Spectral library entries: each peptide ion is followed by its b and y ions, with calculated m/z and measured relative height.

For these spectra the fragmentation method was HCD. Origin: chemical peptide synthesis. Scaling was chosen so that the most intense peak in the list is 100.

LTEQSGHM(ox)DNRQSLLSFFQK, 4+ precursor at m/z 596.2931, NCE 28
147.11; 10 = y1
215.14; 36 = b2
422.24; 3 = y3
569.31; 6 = y4
576.28; 3 = b15^3
589.63; 3 = y14^3
608.63; 4 = y15^3
637.64; 11 = y16^3
656.34; 9 = y5
680.33; 20 = y17^3
684.38; 28 = y11^2
723.34; 88 = y18^3
750.83; 5 = b13^2
757.03; 100 = y19^3
769.42; 8 = y6
807.37; 6 = b14^2
815.41; 7 = y13^2
955.96; 6 = y16^2
1019.99; 4 = y17^2

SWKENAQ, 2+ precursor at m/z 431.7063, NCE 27
147.08; 58 = y1
218.11; 14 = y2
274.12; 46 = b2
332.16; 3 = y3
589.29; 100 = y5
645.30; 23 = b5
716.34; 33 = b6
775.37; 11 = y6

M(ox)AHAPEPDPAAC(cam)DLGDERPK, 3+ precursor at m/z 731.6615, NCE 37
147.11; 6 = y1
214.09; 3 = b4^2
219.08; 3 = b2
244.17; 13 = y2
327.14; 3 = b6^2
356.14; 46 = b3
400.27; 15 = y3
407.72; 3 = y7^2
427.18; 67 = b4
433.18; 7 = b8^2
481.71; 18 = b9^2
517.22; 5 = b10^2
529.31; 100 = y4
545.25; 5 = y9^2
580.77; 5 = y10^2
616.29; 4 = y11^2
644.34; 10 = y5
653.27; 48 = b6
664.82; 20 = y12^2
701.36; 58 = y6
770.86; 4 = y14^2
814.44; 50 = y7
865.35; 85 = b8
929.47; 36 = y8
962.40; 4 = b9
1033.44; 7 = b10
1089.50; 40 = y9
1104.48; 6 = b11
1160.54; 37 = y10
1231.57; 12 = y11
1328.63; 16 = y12
1443.65; 3 = y13
1540.71; 2 = y14

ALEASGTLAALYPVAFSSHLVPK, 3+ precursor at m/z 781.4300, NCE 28
147.11; 4 = y1
185.13; 69 = b2
244.17; 54 = y2
314.17; 38 = b3
343.23; 5 = y3
385.21; 17 = b4
472.24; 9 = b5
493.28; 2 = y9^2
591.34; 44 = y11^2
593.38; 4 = y5
630.31; 8 = b7
672.87; 22 = y12^2
680.41; 3 = y6
729.41; 7 = y13^2
743.39; 6 = b8
764.93; 17 = y14^2
767.44; 11 = y7
800.45; 28 = y15^2
814.43; 11 = b9
856.99; 12 = y16^2
885.47; 8 = b10
907.51; 9 = y17^2
914.51; 14 = y8
936.02; 16 = y18^2
979.54; 28 = y19^2
985.55; 15 = y9
998.55; 7 = b11
1015.06; 16 = y20^2
1079.58; 14 = y21^2
1084.61; 5 = y10
1181.67; 100 = y11
1344.73; 28 = y12
1457.82; 8 = y13
1528.85; 8 = y14
1599.89; 4 = y15

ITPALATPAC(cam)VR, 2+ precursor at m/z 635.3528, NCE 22
175.12; 1 = y1
215.14; 5 = b2
274.19; 1 = y2
383.23; 3 = b4
444.24; 1 = y8^2
496.31; 4 = b5
528.29; 100 = y10^2
567.35; 4 = b6
578.81; 4 = y11^2
602.31; 12 = y5
668.40; 2 = b7
703.36; 10 = y6
774.39; 13 = y7
887.48; 7 = y8
958.51; 1 = y9
1055.57; 8 = y10

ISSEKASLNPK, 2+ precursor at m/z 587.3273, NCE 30
147.11; 3 = y1
201.12; 15 = b2
244.17; 48 = y2
288.16; 1 = b3
358.21; 9 = y3
379.23; 7 = y7^2
417.20; 5 = b4
443.75; 5 = y8^2
465.75; 1 = b9^2
471.29; 3 = y4
487.27; 52 = y9^2
530.79; 100 = y10^2
545.29; 3 = b5
558.32; 15 = y5
616.33; 7 = b6
629.36; 37 = y6
703.36; 4 = b7
757.46; 22 = y7
816.45; 4 = b8
886.50; 11 = y8
930.49; 20 = b9
973.53; 24 = y9
1060.56; 15 = y10

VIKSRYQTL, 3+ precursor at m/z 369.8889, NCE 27
132.10; 100 = y1
213.16; 62 = b2
233.15; 34 = y2
292.70; 6 = b5^2
361.21; 6 = y3
438.26; 28 = b7^2
448.25; 33 = y7^2
488.78; 15 = b8^2
504.80; 12 = y8^2
767.40; 37 = y6
875.51; 10 = b7
895.50; 12 = y7

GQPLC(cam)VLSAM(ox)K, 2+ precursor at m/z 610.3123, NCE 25
147.11; 1 = y1
186.09; 18 = b2
283.14; 1 = b3
294.15; 1 = y2
365.19; 2 = y3
396.22; 1 = b4
412.70; 1 = y7^2
452.22; 5 = y4
469.25; 1 = y8^2
517.77; 100 = y9^2
556.25; 1 = b5
565.30; 4 = y5
655.32; 1 = b6
664.37; 3 = y6
768.41; 2 = b7
824.40; 10 = y7
937.48; 3 = y8
1034.54; 39 = y9
1073.51; 1 = b10

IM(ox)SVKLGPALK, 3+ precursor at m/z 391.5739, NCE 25
147.11; 14 = y1
214.65; 5 = y4^2
243.16; 2 = y5^2
260.20; 6 = y2
261.13; 9 = b2
288.16; 1 = b5^2
299.70; 4 = y6^2
331.23; 2 = y3
344.71; 3 = b6^2
348.16; 4 = b3
363.75; 13 = y7^2
373.22; 2 = b7^2
413.28; 4 = y8^2
421.74; 1 = b8^2
428.29; 15 = y4
447.23; 4 = b4
456.80; 59 = y9^2
485.31; 34 = y5
513.80; 1 = b10^2
530.32; 100 = y10^2
575.32; 4 = b5
598.39; 24 = y6
688.41; 1 = b6
726.49; 15 = y7
745.43; 1 = b7
825.56; 2 = y8
912.59; 1 = y9
913.52; 5 = b9

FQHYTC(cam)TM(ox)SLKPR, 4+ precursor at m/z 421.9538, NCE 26
175.12; 11 = y1
207.10; 6 = b3^2
257.18; 2 = y4^2
272.17; 61 = y2
276.13; 7 = b2
288.63; 3 = b4^2
300.70; 6 = y5^2
336.84; 5 = y8^3
339.16; 9 = b5^2
370.52; 2 = y9^3
374.21; 16 = y6^2
400.27; 42 = y3
413.19; 69 = b3
424.74; 50 = y7^2
424.87; 8 = y10^3
470.56; 52 = y11^3
504.75; 100 = y8^2
513.25; 16 = y12^3
513.35; 17 = y4
555.28; 54 = y9^2
576.26; 4 = b4
600.38; 48 = y5
636.81; 54 = y10^2
677.30; 7 = b5
705.34; 2 = y11^2
747.42; 12 = y6
848.47; 6 = y7

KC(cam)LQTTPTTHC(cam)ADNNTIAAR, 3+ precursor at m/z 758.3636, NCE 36
175.12; 29 = y1
246.16; 12 = y2
289.13; 26 = b2
317.19; 26 = y3
430.28; 12 = y4
621.79; 30 = y11^2
672.31; 14 = y12^2
732.37; 20 = b6
759.41; 68 = y7
771.36; 61 = y14^2
874.44; 39 = y8
945.47; 72 = y9
992.98; 14 = y18^2
1031.52; 19 = b9
1105.51; 100 = y10
1242.56; 32 = y11
1343.61; 13 = y12
1541.71; 30 = y14

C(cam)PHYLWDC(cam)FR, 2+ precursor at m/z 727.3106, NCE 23
175.12; 1 = y1
258.09; 3 = b2
395.15; 2 = b3
482.22; 2 = y3
558.21; 2 = b4
597.24; 2 = y4
598.77; 100 = y8^2
647.30; 2 = y9^2
671.30; 1 = b5
783.32; 3 = y5
896.41; 6 = y6
972.40; 1 = b7
1059.47; 6 = y7
1196.53; 5 = y8

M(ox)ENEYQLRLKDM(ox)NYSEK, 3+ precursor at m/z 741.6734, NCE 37
147.11; 86 = y1
276.16; 42 = y2
277.09; 59 = b2
363.19; 100 = y3
391.13; 28 = b3
520.17; 14 = b4
526.25; 37 = y4
572.27; 2 = y9^2
640.29; 23 = y5
650.32; 11 = y10^2
706.86; 13 = y11^2
718.85; 4 = b11^2
770.89; 15 = y12^2
787.33; 22 = y6
852.42; 19 = y13^2
902.36; 16 = y7
916.95; 13 = y14^2
973.97; 16 = y15^2
1038.49; 7 = y16^2
1299.64; 7 = y10